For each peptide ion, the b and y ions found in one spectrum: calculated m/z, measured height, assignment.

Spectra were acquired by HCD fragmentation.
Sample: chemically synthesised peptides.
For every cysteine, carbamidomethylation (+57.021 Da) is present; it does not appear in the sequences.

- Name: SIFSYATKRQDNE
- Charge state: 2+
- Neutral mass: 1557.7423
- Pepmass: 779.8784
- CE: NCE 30
Peak | ProductMz | I(rel) | Annotation
--- | --- | --- | ---
1 | 148.0604 | 60 | y1
2 | 201.1234 | 510 | b2
3 | 262.1034 | 40 | y2
4 | 348.1918 | 200 | b3
5 | 435.2238 | 110 | b4
6 | 445.7200 | 20 | y7++
7 | 481.2385 | 20 | y8++
8 | 505.1889 | 20 | y4
9 | 562.7702 | 140 | y9++
10 | 591.8170 | 40 | b10++
11 | 598.2871 | 20 | b5
12 | 606.2862 | 410 | y10++
13 | 649.3304 | 340 | b11++
14 | 661.2900 | 210 | y5
15 | 669.3243 | 20 | b6
16 | 679.8204 | 1000 | y11++
17 | 706.3519 | 130 | b12++
18 | 736.3624 | 90 | y12++
19 | 770.3719 | 40 | b7
20 | 789.3849 | 190 | y6
21 | 890.4326 | 350 | y7
22 | 961.4697 | 480 | y8
23 | 1054.5680 | 40 | b9
24 | 1124.5331 | 250 | y9
25 | 1211.5651 | 410 | y10
26 | 1297.6536 | 40 | b11
27 | 1358.6335 | 280 | y11
END

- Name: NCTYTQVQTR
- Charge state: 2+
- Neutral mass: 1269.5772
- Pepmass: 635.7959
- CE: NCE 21
Peak | ProductMz | I(rel) | Annotation
--- | --- | --- | ---
1 | 175.1190 | 70 | y1
2 | 275.0808 | 890 | b2
3 | 276.1666 | 160 | y2
4 | 376.1285 | 200 | b3
5 | 404.2252 | 270 | y3
6 | 498.7591 | 30 | y8++
7 | 503.2936 | 240 | y4
8 | 539.1918 | 80 | b4
9 | 578.7744 | 260 | y9++
10 | 631.3522 | 190 | y5
11 | 640.2396 | 60 | b5
12 | 732.3999 | 520 | y6
13 | 768.2981 | 60 | b6
14 | 867.3665 | 90 | b7
15 | 895.4632 | 530 | y7
16 | 995.4251 | 50 | b8
17 | 996.5109 | 1000 | y8
18 | 1096.4728 | 20 | b9
END

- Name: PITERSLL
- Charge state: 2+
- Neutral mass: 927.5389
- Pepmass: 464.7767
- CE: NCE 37
Peak | ProductMz | I(rel) | Annotation
--- | --- | --- | ---
1 | 132.1019 | 60 | y1
2 | 211.1441 | 80 | b2
3 | 299.1714 | 10 | b5++
4 | 312.1918 | 20 | b3
5 | 342.6874 | 20 | b6++
6 | 488.3191 | 100 | y4
7 | 617.3617 | 80 | y5
8 | 684.3675 | 20 | b6
9 | 718.4094 | 1000 | y6
10 | 831.4935 | 450 | y7
END

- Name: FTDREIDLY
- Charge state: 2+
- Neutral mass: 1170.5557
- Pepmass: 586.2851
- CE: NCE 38
Peak | ProductMz | I(rel) | Annotation
--- | --- | --- | ---
1 | 182.0812 | 420 | y1
2 | 249.1234 | 40 | b2
3 | 295.1652 | 60 | y2
4 | 439.2061 | 20 | b7++
5 | 520.2514 | 80 | b4
6 | 649.2940 | 120 | b5
7 | 762.3781 | 50 | b6
8 | 808.4199 | 10 | y6
9 | 877.4050 | 1000 | b7
10 | 923.4469 | 30 | y7
11 | 990.4891 | 50 | b8
12 | 1024.4945 | 30 | y8
END

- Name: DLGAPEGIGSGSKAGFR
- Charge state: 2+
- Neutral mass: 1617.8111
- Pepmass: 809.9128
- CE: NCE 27
Peak | ProductMz | I(rel) | Annotation
--- | --- | --- | ---
1 | 175.1190 | 20 | y1
2 | 229.1183 | 50 | b2
3 | 286.1397 | 260 | b3
4 | 357.1768 | 110 | b4
5 | 379.2088 | 20 | y3
6 | 450.2459 | 20 | y4
7 | 454.2296 | 10 | b5
8 | 518.7803 | 50 | y11++
9 | 631.8280 | 1000 | y13++
10 | 640.2937 | 20 | b7
11 | 667.3466 | 100 | y14++
12 | 695.8573 | 170 | y15++
13 | 722.3944 | 30 | y7
14 | 752.3994 | 120 | y16++
15 | 753.3777 | 30 | b8
16 | 809.4265 | 400 | y8
17 | 810.3992 | 500 | b9
18 | 866.4479 | 230 | y9
19 | 979.5320 | 30 | y10
20 | 1036.5535 | 110 | y11
21 | 1165.5961 | 30 | y12
22 | 1262.6488 | 440 | y13
23 | 1390.7074 | 20 | y15
END

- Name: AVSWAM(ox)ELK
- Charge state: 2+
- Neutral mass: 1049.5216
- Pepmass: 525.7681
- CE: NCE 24
Peak | ProductMz | I(rel) | Annotation
--- | --- | --- | ---
1 | 147.1128 | 30 | y1
2 | 171.1128 | 360 | b2
3 | 258.1448 | 80 | b3
4 | 260.1969 | 20 | y2
5 | 397.1993 | 30 | y6++
6 | 440.7153 | 330 | y7++
7 | 490.2495 | 50 | y8++
8 | 536.2748 | 50 | y4
9 | 607.3120 | 270 | y5
10 | 793.3913 | 170 | y6
11 | 880.4233 | 1000 | y7
END

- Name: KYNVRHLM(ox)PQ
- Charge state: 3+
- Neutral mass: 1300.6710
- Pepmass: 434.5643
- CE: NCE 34
Peak | ProductMz | I(rel) | Annotation
--- | --- | --- | ---
1 | 136.0744 | 80 | imm. Y
2 | 147.0764 | 510 | y1
3 | 244.1292 | 1000 | y2
4 | 292.1656 | 20 | b2
5 | 391.1646 | 20 | y3
6 | 399.7221 | 330 | b6++
7 | 456.2641 | 530 | b7++
8 | 505.2769 | 20 | b4
9 | 529.7819 | 420 | b8++
10 | 578.3082 | 30 | b9++
11 | 661.3780 | 40 | b5
12 | 798.4370 | 60 | b6
13 | 896.4771 | 10 | y7
END

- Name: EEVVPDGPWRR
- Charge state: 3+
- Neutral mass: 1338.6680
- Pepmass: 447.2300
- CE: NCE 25
Peak | ProductMz | I(rel) | Annotation
--- | --- | --- | ---
1 | 259.0925 | 40 | b2
2 | 336.1904 | 360 | y5++
3 | 358.1609 | 10 | b3
4 | 393.7039 | 10 | y6++
5 | 442.2303 | 1000 | y7++
6 | 491.7645 | 200 | y8++
7 | 541.2987 | 220 | y9++
8 | 605.8200 | 20 | y10++
END

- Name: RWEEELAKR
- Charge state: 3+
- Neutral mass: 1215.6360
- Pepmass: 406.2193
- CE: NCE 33
Peak | ProductMz | I(rel) | Annotation
--- | --- | --- | ---
1 | 175.1190 | 720 | y1
2 | 187.6292 | 50 | y3++
3 | 244.1712 | 90 | y4++
4 | 303.2139 | 280 | y2
5 | 343.1877 | 170 | b2
6 | 374.2510 | 1000 | y3
7 | 472.2303 | 550 | b3
8 | 487.3351 | 490 | y4
9 | 601.2729 | 650 | b4
10 | 616.3777 | 180 | y5
11 | 730.3155 | 520 | b5
12 | 745.4203 | 80 | y6
13 | 843.3995 | 60 | b6
END

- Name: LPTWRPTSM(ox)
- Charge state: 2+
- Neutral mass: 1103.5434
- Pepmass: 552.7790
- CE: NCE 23
Peak | ProductMz | I(rel) | Annotation
--- | --- | --- | ---
1 | 166.0532 | 50 | y1
2 | 211.1441 | 100 | b2
3 | 253.0853 | 20 | y2
4 | 312.1918 | 40 | b3
5 | 447.7105 | 90 | y7++
6 | 451.1857 | 70 | y4
7 | 496.2369 | 1000 | y8++
8 | 498.2711 | 20 | b4
9 | 607.2868 | 70 | y5
10 | 654.3722 | 40 | b5
11 | 793.3661 | 100 | y6
12 | 894.4138 | 250 | y7
13 | 939.5047 | 20 | b8
14 | 991.4666 | 70 | y8
END

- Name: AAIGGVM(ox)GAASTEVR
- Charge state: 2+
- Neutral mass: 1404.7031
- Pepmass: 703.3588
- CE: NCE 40
Peak | ProductMz | I(rel) | Annotation
--- | --- | --- | ---
1 | 143.0815 | 130 | b2
2 | 175.1190 | 420 | y1
3 | 256.1656 | 40 | b3
4 | 274.1874 | 540 | y2
5 | 313.1870 | 30 | b4
6 | 370.2085 | 30 | b5
7 | 403.2299 | 90 | y3
8 | 469.2240 | 30 | y9++
9 | 504.2776 | 130 | y4
10 | 591.3097 | 300 | y5
11 | 662.3468 | 490 | y6
12 | 733.3839 | 210 | y7
13 | 790.4053 | 1000 | y8
14 | 937.4407 | 170 | y9
15 | 1036.5092 | 20 | y10
16 | 1093.5306 | 30 | y11
17 | 1150.5521 | 70 | y12
END

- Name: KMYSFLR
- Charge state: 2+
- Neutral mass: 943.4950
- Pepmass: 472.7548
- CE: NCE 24
Peak | ProductMz | I(rel) | Annotation
--- | --- | --- | ---
1 | 175.1190 | 71 | y1
2 | 260.1427 | 71 | b2
3 | 423.2061 | 24 | b3
4 | 435.2714 | 48 | y3
5 | 522.3035 | 190 | y4
6 | 685.3668 | 952 | y5
7 | 816.4073 | 1000 | y6
END

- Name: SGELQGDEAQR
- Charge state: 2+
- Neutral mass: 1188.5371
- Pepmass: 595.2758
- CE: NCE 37
Peak | ProductMz | I(rel) | Annotation
--- | --- | --- | ---
1 | 145.0608 | 330 | b2
2 | 175.1190 | 160 | y1
3 | 274.1034 | 810 | b3
4 | 303.1775 | 60 | y2
5 | 374.2146 | 180 | y3
6 | 387.1874 | 100 | b4
7 | 503.2572 | 390 | y4
8 | 618.2842 | 110 | y5
9 | 675.3057 | 1000 | y6
10 | 803.3642 | 570 | y7
11 | 916.4483 | 220 | y8
12 | 1045.4908 | 20 | y9
END

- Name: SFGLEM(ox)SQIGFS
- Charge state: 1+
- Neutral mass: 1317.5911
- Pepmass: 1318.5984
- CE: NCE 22
Peak | ProductMz | I(rel) | Annotation
--- | --- | --- | ---
1 | 534.2559 | 10 | b5
2 | 551.2824 | 20 | y5
3 | 638.3144 | 30 | y6
4 | 681.2913 | 90 | b6
5 | 768.3232 | 60 | b7
6 | 785.3498 | 120 | y7
7 | 896.3818 | 370 | b8
8 | 914.3924 | 70 | y8
9 | 1009.4659 | 1000 | b9
10 | 1027.4764 | 20 | y9
11 | 1066.4874 | 200 | b10
12 | 1084.4979 | 100 | y10
13 | 1213.5558 | 570 | b11
END